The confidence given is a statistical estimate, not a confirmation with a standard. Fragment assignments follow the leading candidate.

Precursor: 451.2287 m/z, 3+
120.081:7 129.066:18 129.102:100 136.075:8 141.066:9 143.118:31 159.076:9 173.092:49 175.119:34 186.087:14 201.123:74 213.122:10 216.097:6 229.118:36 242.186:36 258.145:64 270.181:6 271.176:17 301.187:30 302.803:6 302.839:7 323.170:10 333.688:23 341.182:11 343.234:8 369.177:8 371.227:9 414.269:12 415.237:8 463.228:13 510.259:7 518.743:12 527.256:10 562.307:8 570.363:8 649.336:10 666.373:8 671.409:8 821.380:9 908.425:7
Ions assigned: y1 +R at 175.119 | y5 at 666.373 | y5^2+ at 333.688 | y8^2+ +SGD at 463.228 | y9^2+ +Q at 527.256 | b2 +AG at 129.066 | b3 +G at 186.087 | y3-17 at 415.237 | y4-17 at 562.307 | y5-17 at 649.336 | y8-17 at 908.425 | y9-17^2+ at 518.743 | immonium F at 120.081
Sequences that fit:
* AGGIQSGDSFTRR	99%
Explained intensity: 23%
Bond coverage: 6 of 12
Order taken from the database: A1-G2, S6-D8, S9-R12

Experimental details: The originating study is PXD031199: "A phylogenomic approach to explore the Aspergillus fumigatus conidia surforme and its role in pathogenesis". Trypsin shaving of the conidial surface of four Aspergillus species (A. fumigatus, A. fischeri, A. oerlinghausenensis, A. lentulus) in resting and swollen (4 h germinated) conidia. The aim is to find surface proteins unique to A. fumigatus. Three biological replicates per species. Sample details: material: conidial surface peptides (trypsin shaving); medium: potato dextrose agar. The proteins were cleaved with trypsin. The peptides were measured on Q Exactive HF.